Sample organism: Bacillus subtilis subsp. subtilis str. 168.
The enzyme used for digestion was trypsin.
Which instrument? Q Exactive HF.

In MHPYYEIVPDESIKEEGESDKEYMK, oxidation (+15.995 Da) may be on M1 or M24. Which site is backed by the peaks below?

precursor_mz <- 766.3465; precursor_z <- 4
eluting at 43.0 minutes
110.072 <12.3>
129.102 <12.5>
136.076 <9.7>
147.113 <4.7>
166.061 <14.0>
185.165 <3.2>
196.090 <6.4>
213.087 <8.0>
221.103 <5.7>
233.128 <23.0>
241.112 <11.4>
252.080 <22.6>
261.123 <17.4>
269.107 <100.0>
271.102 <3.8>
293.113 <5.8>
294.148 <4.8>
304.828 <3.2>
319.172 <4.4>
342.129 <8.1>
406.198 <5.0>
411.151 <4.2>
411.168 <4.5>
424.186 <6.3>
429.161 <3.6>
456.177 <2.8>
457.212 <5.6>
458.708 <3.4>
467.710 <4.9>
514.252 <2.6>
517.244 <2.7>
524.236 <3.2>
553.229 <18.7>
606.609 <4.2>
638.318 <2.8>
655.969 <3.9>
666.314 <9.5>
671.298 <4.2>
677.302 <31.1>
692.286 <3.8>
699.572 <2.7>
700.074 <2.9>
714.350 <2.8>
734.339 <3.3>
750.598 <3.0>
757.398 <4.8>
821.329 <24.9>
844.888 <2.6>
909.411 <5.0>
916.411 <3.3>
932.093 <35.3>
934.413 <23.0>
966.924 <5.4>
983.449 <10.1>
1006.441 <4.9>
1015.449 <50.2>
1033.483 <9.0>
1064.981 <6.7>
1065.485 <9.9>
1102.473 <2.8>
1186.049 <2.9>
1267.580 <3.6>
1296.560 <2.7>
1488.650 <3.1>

ion(s): b2 at 269.107, y23^3 at 932.093 and y17^2 at 1015.449 | fits: M24 | does not fit: M1. The site is M24, and the peptide is written MHPYYEIVPDESIKEEGESDKEYM[+15.9949]K.

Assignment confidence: 99%
Peaks accounted for:
110.072	H immonium
129.102	y1-H2O
136.076	Y immonium
147.113	y1
213.087	PD internal
233.128	PY-CO internal
241.112	a2
261.123	PY internal
269.107	b2
293.113	YE internal
294.148	y2
342.129	PDE internal
406.198	YEI internal
411.168	b6^2
424.186	PYY internal
429.161	PDES internal
456.177	YYE internal
457.212	y3
458.708	y7^2
467.710	b7^2
517.244	b8^2
553.229	PYYE internal
606.609	y15^3
666.314	PYYEI internal
677.302	y17^3
692.286	b5
714.350	y5
821.329	b6
844.888	y14^2
909.411	y15^2
916.411	y7
932.093	y23^3
934.413	b7
966.924	y16^2
983.449	y17-CH4SO^2
1006.441	y17-H2O^2
1015.449	y17^2
1033.483	b8
1064.981	y18^2
1065.485	y18^2+i
1102.473	y9
1186.049	y20^2
1267.580	y21^2
1296.560	y11-CH4SO
1488.650	y12